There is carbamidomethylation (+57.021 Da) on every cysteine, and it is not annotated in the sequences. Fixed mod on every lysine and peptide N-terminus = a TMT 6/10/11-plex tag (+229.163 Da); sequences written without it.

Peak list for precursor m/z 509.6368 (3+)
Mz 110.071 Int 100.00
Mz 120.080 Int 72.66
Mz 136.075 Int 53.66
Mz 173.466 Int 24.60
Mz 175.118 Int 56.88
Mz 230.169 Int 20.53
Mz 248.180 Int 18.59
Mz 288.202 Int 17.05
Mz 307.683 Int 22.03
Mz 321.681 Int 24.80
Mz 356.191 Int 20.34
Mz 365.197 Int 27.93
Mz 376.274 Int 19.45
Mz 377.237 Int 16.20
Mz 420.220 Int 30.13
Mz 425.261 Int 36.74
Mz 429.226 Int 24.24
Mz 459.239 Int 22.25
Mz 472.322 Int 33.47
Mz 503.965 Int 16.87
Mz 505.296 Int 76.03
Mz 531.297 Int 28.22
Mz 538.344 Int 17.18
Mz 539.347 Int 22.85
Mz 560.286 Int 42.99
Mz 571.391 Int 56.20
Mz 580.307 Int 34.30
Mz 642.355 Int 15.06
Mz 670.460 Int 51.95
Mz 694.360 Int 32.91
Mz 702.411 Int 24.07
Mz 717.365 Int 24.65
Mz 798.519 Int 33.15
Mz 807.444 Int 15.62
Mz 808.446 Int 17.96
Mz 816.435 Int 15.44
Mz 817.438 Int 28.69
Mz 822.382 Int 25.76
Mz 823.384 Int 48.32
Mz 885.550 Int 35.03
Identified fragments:
* 175.118 = y1 +R
* 288.202 = y2 +L
* 472.322 = y4 +AL
* 571.391 = y5 +V
* 670.460 = y6 +V
* 798.519 = y7 +Q
* 885.550 = y8 +S
* 377.237 = b1 +F
* 505.296 = b2 +Q
* 642.355 = b3 +H
* 321.681 = b3++
* 365.197 = b4++ +S
* 429.226 = b5++ +Q
* 356.191 = b4-H2O++
* 420.220 = b5-H2O++
* 503.965 = precursor-NH3+++
* 110.071 = H immonium
* 120.080 = F immonium
* 230.169 = intact tag
Plausible peptides:
1) FQHSQVVALLR [99%]
Modifications: only the fixed ones; Formula: C67[13C]4H116N19[15N]O17; Precursor mass error: -3.0 ppm; Bonds covered: 9 of 10; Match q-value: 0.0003; Neutral mass: 1525.889 Da; Stretches of unproven order: A8-L9

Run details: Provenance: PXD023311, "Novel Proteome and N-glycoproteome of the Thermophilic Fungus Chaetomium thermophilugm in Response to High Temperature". Sample organism: Thermochaetoides thermophila. The sample: strain: CGMCC 3.17990; material: mycelium; medium: CCM medium; time: 3 days growth; temperature: 30, 50 and 55 °C mixed in one TMT set; fraction: 17. Proteolysis: trypsin. Measured on Q Exactive Plus (HCD).